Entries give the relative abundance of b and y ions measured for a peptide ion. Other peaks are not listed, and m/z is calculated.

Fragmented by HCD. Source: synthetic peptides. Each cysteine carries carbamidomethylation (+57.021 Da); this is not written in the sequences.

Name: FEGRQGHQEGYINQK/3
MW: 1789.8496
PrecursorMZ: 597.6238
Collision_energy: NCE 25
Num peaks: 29
147.1128 24 y1
275.1714 10 y2
277.1183 24 b2
389.2143 24 y3
406.6935 61 b7(2+)
470.7228 100 b8(2+)
490.2408 29 b4
502.2984 20 y4
535.2441 95 b9(2+)
558.7753 10 y9(2+)
563.7549 32 b10(2+)
587.2860 7 y10(2+)
618.2994 2 b5
645.2865 83 b11(2+)
651.3153 2 y11(2+)
665.3617 12 y5
675.3209 12 b6
701.8286 49 b12(2+)
722.3832 66 y6
757.8766 98 y13(2+)
758.8500 66 b13(2+)
812.3798 68 b7
822.3979 29 y14(2+)
822.8793 63 b14(2+)
851.4258 51 y7
940.4384 5 b8
979.4843 22 y8
1069.4810 2 b9
1289.5658 2 b11

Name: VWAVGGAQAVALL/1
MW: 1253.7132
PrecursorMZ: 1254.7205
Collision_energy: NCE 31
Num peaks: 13
245.1860 4 y2
286.1550 28 b2
357.1921 77 b3
456.2605 30 b4
513.2820 11 b5
570.3035 14 b6
614.3872 5 y6
641.3406 36 b7
769.3992 43 b8
840.4363 100 b9
939.5047 29 b10
1010.5418 19 b11
1123.6259 6 b12

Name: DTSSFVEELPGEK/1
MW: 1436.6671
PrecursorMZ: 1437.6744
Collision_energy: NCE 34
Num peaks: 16
147.1128 1 y1
217.0819 2 b2
276.1554 3 y2
333.1768 6 y3
391.1460 3 b4
430.2296 100 y4
538.2144 8 b5
543.3137 21 y5
637.2828 10 b6
672.3563 8 y6
766.3254 8 b7
801.3989 8 y7
895.3680 9 b8
900.4673 3 y8
1008.4520 2 b9
1047.5356 1 y9

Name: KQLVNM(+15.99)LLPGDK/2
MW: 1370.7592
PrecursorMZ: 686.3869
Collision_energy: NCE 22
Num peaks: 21
147.1128 11 y1
257.1608 5 b2
262.1397 2 y2
319.1612 3 y3
370.2449 6 b3
416.2140 100 y4
469.3133 7 b4
529.2980 8 y5
613.3341 12 b11(2+)
622.3394 23 y11(2+)
642.3821 3 y6
789.4175 2 y7
843.4757 5 b7
903.4604 17 y8
956.5598 62 b8
1002.5289 11 y9
1053.6125 2 b9
1110.6340 2 b10
1115.6129 21 y10
1225.6609 7 b11
1243.6715 13 y11

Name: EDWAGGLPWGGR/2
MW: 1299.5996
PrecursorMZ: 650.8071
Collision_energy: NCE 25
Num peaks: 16
232.1404 2 y2
245.0768 7 b2
289.1619 9 y3
431.1561 23 b3
475.2412 3 y4
502.1932 13 b4
528.7723 10 y10(2+)
559.2147 4 b5
572.2939 100 y5
616.2361 5 b6
685.3780 8 y6
729.3203 12 b7
742.3995 20 y7
799.4210 81 y8
870.4581 38 y9
1056.5374 5 y10

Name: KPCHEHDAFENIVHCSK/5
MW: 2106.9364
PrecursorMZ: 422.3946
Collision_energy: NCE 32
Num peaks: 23
147.1128 49 y1
226.1550 11 b2
234.1448 13 y2
266.1208 30 y4(2+)
302.1292 10 b7(3+)
315.6550 27 y5(2+)
325.8082 3 b8(3+)
372.1971 9 y6(2+)
394.1755 73 y3
395.1767 26 b6(2+)
429.2185 9 y7(2+)
452.6902 91 b7(2+)
488.2087 79 b8(2+)
493.7398 9 y8(2+)
531.2344 100 y4
561.7429 20 b9(2+)
567.2740 8 y9(2+)
626.2642 11 b10(2+)
630.3028 56 y5
652.2872 9 b5
683.2856 6 b11(2+)
743.3868 8 y6
857.4298 8 y7

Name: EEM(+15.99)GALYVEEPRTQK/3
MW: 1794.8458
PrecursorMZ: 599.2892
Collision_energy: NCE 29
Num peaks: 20
147.1128 6 y1
259.0925 8 b2
315.1901 11 y5(2+)
376.2191 5 y3
379.7114 6 y6(2+)
406.1279 2 b3
444.2327 13 y7(2+)
493.7669 43 y8(2+)
534.1865 2 b5
575.2986 72 y9(2+)
629.3729 36 y5
631.8406 100 y10(2+)
667.3591 24 y11(2+)
695.8699 95 y12(2+)
758.4155 15 y6
769.3876 25 y13(2+)
887.4581 34 y7
986.5266 22 y8
1149.5898 10 y9
1262.6740 3 y10

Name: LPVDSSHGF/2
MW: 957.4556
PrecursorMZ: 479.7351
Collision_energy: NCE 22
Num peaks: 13
166.0863 37 y1
211.1441 10 b2
223.1077 3 y2
310.2125 3 b3
368.6848 5 b7(2+)
374.6667 4 y7(2+)
423.1931 100 y8(2+)
425.2395 2 b4
534.2307 4 y5
649.2576 14 y6
736.3624 2 b7
748.3260 24 y7
845.3788 16 y8

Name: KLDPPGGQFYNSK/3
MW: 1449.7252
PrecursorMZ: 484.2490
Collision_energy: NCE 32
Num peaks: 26
147.1128 14 y1
227.6366 2 b4(2+)
234.1448 37 y2
242.1863 6 b2
256.1292 3 y4(2+)
276.1630 16 b5(2+)
304.6738 15 b6(2+)
329.6634 11 y5(2+)
333.1845 7 b7(2+)
348.1878 56 y3
357.2133 68 b3
454.2660 87 b4
470.7480 2 b9(2+)
499.2405 11 y9(2+)
511.2511 84 y4
547.7669 15 y10(2+)
551.3188 4 b5
608.3402 36 b6
658.3195 100 y5
665.3617 38 b7
786.3781 5 y6
793.4203 28 b8
843.3995 7 y7
900.4210 16 y8
940.4887 3 b9
997.4738 4 y9

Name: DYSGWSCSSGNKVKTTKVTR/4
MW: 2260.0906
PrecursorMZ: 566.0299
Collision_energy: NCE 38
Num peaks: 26
175.1190 97 y1
276.1666 12 y2
279.0975 26 b2
353.2163 6 y6(2+)
366.1296 6 b3
375.2350 18 y3
417.2638 8 y7(2+)
469.2756 6 y13(3+)
503.3300 17 y4
522.6191 11 y14(3+)
551.6298 11 y15(3+)
587.8669 9 y10(2+)
604.3777 22 y5
616.3777 26 y11(2+)
632.6634 5 y17(3+)
659.8937 34 y12(2+)
661.6741 6 y18(3+)
703.4097 78 y13(2+)
705.4254 51 y6
783.4250 55 y14(2+)
826.9410 100 y15(2+)
833.5203 49 y7
919.9807 8 y16(2+)
932.5887 31 y8
1060.6837 6 y9
1231.7480 5 y11

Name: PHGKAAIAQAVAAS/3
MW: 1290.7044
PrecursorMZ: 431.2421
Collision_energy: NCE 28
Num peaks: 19
106.0499 53 y1
177.0870 23 y2
235.1190 10 b2
248.1241 2 y3
338.2005 2 b7(2+)
373.7190 4 b8(2+)
420.2354 2 b4
437.7483 18 b9(2+)
473.2669 100 b10(2+)
491.2725 4 b5
500.7929 4 y11(2+)
522.8011 37 b11(2+)
558.3196 17 b12(2+)
562.3096 8 b6
593.8382 2 b13(2+)
675.3937 6 b7
746.4308 9 b8
874.4894 3 b9
945.5265 7 b10